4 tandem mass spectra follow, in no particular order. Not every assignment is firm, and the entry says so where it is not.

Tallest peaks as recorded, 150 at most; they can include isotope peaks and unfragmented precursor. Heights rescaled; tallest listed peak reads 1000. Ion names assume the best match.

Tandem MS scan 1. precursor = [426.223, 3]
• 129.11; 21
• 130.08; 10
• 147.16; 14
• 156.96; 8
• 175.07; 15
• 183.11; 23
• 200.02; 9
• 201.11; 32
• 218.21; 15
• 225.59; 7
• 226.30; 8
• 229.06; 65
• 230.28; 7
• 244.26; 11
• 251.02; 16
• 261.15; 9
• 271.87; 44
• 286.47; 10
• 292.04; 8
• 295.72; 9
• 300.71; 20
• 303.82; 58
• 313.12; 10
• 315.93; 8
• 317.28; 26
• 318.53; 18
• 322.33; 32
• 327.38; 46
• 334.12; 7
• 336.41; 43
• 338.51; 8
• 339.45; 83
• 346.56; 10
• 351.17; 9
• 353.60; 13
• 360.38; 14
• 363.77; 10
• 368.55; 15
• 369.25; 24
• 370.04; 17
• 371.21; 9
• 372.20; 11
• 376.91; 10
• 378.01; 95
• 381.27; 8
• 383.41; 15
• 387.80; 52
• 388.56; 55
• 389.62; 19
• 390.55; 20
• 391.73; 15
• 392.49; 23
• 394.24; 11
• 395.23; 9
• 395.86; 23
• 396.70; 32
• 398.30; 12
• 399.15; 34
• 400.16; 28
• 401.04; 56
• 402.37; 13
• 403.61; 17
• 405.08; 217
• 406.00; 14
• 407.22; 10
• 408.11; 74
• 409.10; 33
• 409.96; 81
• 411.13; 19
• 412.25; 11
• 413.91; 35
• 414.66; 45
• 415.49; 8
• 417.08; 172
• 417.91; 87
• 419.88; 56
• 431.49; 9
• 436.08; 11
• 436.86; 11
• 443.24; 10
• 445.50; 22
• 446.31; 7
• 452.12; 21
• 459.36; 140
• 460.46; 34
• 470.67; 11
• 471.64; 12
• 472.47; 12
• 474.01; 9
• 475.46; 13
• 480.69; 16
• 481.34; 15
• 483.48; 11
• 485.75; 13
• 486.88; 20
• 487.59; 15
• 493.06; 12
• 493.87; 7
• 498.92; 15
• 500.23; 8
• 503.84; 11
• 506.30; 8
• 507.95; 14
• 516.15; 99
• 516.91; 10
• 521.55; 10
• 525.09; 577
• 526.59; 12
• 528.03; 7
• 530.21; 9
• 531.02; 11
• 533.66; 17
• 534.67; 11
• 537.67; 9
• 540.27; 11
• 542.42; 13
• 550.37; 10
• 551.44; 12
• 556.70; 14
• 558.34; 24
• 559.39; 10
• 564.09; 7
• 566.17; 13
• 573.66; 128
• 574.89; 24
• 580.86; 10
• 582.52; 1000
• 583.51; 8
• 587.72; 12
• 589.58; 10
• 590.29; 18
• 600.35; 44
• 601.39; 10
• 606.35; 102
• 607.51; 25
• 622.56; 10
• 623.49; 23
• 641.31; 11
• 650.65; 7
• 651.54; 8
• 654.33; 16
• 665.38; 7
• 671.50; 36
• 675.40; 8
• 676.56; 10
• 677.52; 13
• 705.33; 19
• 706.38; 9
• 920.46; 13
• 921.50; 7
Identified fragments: none made
Ranking: not identified

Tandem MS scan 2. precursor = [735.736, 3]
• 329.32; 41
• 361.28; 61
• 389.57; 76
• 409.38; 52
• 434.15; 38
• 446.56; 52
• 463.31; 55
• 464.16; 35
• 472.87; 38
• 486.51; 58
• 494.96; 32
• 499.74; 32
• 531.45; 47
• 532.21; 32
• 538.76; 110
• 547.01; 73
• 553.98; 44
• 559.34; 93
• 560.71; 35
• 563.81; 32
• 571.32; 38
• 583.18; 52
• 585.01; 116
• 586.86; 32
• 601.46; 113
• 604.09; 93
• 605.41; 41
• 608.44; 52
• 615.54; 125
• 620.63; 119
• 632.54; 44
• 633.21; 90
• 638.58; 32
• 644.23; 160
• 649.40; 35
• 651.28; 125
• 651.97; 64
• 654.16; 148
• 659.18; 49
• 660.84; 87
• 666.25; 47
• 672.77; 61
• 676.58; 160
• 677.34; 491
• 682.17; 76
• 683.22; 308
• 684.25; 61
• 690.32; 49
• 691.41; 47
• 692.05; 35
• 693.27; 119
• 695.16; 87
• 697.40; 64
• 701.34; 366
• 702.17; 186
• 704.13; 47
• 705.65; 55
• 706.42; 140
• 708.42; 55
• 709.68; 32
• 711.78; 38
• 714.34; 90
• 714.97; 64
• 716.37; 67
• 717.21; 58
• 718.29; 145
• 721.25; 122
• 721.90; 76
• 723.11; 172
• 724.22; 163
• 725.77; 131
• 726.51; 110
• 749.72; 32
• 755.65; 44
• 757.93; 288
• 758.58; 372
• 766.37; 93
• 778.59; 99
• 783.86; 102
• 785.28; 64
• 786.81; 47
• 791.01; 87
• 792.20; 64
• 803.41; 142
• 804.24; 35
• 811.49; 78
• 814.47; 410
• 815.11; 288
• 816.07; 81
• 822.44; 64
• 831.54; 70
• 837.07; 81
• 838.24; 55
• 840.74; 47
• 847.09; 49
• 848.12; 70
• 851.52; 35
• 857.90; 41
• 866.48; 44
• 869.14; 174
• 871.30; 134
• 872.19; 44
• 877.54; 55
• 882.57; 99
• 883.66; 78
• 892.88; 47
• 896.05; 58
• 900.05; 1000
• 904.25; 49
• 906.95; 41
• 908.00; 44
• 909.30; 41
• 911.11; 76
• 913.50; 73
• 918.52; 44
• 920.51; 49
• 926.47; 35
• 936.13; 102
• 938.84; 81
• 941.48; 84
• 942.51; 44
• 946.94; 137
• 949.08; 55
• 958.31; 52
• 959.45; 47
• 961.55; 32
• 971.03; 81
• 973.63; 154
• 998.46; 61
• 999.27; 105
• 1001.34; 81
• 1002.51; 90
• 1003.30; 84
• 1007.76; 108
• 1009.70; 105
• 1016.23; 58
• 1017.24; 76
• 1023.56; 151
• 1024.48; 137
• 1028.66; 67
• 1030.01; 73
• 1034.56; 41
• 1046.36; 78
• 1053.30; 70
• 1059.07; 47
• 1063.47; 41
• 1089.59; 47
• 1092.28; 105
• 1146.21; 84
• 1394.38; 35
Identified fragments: none made
Ranking: unassigned

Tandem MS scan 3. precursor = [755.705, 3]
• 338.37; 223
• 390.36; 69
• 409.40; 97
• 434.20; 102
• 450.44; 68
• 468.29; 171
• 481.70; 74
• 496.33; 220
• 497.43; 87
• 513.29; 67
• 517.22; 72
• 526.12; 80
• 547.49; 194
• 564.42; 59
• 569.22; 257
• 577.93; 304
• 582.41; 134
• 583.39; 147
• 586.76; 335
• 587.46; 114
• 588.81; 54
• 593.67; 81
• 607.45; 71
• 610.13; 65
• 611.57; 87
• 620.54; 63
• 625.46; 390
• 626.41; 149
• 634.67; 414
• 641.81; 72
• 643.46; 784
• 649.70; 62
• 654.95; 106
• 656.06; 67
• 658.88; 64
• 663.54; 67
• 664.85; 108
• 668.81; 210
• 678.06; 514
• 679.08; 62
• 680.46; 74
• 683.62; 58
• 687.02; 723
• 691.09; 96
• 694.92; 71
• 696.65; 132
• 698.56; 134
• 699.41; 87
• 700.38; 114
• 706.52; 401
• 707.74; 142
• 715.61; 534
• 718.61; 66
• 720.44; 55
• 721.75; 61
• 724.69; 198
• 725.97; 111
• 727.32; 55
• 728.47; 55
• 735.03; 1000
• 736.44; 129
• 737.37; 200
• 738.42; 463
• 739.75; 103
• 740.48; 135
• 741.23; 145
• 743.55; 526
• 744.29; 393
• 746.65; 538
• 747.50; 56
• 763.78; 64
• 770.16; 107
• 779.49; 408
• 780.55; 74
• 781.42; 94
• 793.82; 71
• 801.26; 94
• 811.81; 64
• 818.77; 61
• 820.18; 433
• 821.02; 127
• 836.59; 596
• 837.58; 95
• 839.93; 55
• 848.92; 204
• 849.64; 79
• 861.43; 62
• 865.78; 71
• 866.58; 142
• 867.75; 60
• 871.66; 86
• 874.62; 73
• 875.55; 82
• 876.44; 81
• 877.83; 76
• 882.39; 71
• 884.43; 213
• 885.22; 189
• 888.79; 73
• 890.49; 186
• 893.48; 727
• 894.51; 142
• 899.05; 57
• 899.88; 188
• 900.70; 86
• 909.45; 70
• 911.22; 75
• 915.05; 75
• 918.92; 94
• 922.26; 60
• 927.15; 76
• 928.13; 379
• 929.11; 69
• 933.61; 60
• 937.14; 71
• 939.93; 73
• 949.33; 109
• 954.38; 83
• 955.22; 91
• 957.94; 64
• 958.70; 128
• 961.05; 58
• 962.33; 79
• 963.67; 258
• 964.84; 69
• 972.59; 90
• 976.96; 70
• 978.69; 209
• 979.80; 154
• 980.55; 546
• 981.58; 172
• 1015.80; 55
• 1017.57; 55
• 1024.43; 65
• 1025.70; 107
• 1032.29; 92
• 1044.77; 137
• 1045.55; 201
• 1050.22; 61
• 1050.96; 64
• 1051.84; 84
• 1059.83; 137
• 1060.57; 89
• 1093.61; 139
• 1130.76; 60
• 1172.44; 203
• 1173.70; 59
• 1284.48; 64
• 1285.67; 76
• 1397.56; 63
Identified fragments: none made
Ranking: no peptide assigned

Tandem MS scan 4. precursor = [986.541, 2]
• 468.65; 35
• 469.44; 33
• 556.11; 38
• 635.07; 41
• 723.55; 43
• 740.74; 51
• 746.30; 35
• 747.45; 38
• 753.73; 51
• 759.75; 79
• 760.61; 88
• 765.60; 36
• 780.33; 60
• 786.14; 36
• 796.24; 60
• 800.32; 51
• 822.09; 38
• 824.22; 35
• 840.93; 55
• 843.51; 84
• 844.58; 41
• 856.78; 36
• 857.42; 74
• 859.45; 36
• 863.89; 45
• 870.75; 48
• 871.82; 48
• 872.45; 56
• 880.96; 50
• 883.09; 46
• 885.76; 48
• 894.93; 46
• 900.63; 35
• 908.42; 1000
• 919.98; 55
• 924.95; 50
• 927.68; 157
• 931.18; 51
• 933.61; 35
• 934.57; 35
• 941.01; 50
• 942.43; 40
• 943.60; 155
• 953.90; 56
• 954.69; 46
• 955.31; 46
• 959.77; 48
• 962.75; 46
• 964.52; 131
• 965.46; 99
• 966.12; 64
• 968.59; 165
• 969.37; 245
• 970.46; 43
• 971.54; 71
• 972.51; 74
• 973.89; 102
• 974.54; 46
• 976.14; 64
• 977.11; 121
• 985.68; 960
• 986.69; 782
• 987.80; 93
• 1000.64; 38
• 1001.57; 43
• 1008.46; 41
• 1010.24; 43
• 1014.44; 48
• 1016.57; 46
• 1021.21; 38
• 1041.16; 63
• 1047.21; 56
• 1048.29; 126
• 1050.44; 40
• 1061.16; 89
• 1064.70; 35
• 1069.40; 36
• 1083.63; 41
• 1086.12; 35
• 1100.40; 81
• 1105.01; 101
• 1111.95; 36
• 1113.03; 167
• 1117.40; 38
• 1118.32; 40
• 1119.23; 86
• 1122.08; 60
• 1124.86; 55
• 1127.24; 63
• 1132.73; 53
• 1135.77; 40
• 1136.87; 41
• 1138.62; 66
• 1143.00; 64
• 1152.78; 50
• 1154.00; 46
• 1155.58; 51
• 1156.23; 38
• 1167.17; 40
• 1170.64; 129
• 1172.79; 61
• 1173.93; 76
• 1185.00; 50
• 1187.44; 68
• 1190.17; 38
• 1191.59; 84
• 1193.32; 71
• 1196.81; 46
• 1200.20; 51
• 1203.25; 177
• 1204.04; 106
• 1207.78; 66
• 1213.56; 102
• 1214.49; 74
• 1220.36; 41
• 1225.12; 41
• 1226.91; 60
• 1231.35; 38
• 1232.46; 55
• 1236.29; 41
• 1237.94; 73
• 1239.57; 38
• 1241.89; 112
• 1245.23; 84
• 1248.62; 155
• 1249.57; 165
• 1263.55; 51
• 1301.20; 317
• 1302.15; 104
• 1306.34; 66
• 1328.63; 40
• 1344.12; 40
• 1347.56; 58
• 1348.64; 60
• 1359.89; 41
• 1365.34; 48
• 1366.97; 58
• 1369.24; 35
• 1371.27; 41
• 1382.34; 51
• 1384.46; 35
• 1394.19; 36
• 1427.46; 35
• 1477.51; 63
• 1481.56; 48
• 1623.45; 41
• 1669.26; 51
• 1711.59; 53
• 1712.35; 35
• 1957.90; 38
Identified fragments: none made
Ranking: unknown

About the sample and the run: The study covers Bathymodiolus thermophilus and Bathymodiolus azoricus. The peptides come from proteins digested with trypsin. The fragment scans are low resolution (about ±0.5 m/z).